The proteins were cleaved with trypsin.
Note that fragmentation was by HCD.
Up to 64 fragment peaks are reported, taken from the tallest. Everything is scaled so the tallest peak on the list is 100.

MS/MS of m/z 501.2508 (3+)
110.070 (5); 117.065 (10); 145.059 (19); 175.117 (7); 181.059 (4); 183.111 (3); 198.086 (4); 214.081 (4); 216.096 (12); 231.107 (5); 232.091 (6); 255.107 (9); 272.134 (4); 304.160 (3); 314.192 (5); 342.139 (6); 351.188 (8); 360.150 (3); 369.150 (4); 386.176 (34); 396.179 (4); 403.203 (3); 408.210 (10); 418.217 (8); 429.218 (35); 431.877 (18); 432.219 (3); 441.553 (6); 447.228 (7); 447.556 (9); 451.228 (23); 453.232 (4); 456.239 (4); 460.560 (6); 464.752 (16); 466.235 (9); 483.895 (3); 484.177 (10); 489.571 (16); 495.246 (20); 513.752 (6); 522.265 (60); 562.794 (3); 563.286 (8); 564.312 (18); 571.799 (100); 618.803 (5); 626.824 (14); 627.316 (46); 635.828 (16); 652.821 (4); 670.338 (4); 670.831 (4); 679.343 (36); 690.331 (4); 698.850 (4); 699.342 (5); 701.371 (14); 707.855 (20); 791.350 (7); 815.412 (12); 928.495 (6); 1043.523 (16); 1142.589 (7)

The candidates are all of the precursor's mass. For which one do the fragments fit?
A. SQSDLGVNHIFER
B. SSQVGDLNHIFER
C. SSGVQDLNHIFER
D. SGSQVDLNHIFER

D, peptide SGSQVDLNHIFER. In terms of matched b and y ions, the counts are 10 for A, 13 for B, 15 for C and 20 for D.

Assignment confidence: very strong
Labelled peaks:
  175.117 y1
  304.160 y2
  451.228 y3
  564.312 y4
  701.371 y5
  351.188 y5^2
  815.412 y6
  408.210 y6^2
  928.495 y7
  464.752 y7^2
  1043.523 y8
  522.265 y8^2
  1142.589 y9
  571.799 y9^2
  635.828 y10^2
  679.343 y11^2
  453.232 y11^3
  707.855 y12^2
  145.059 b2
  232.091 b3
  360.150 b4
  456.239 y7-NH3^2
  513.752 y8-NH3^2
  562.794 y9-H2O^2
  563.286 y9-NH3^2
  626.824 y10-H2O^2
  627.316 y10-NH3^2
  670.338 y11-H2O^2
  670.831 y11-NH3^2
  698.850 y12-H2O^2
  699.342 y12-NH3^2
  214.081 b3-H2O
  342.139 b4-H2O
  117.065 a2
  495.246 parent-H2O^3
  198.086 int SQ-H2O
  216.096 int SQ
  110.070 imm. H